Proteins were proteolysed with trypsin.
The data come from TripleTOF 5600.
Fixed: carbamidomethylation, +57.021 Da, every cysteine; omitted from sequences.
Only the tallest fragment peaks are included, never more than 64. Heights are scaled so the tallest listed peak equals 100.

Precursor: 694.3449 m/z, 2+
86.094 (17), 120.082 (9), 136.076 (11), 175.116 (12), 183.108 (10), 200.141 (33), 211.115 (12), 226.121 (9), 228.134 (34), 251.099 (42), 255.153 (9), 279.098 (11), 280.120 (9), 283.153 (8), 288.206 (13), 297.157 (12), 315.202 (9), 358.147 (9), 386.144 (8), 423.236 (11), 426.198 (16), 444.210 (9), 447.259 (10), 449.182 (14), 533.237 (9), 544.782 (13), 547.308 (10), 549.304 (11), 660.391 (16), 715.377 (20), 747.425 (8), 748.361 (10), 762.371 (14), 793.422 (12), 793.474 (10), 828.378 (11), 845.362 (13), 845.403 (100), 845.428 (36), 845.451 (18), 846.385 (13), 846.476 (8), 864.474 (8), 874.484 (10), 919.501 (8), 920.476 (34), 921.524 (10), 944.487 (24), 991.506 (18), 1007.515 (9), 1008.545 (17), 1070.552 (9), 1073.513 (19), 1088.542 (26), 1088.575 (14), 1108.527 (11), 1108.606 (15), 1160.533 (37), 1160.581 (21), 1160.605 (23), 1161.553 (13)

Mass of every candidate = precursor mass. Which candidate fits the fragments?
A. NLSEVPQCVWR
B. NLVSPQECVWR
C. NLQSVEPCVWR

A; NLSEVPQCVWR. Matched b and y ion counts: 8 for A, 3 for B and 4 for C.

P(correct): 0.99
Peak identities: Imm-L/I (86.09); y1 (175.12); a2 (200.14); b2 (228.13); b3-H2O (297.16); b4-H2O (426.20); b4 (444.21); y5 (748.36); y6-NH3 (828.38); y6 (845.40); y7 (944.49); y8 (1073.51); y9 (1160.53)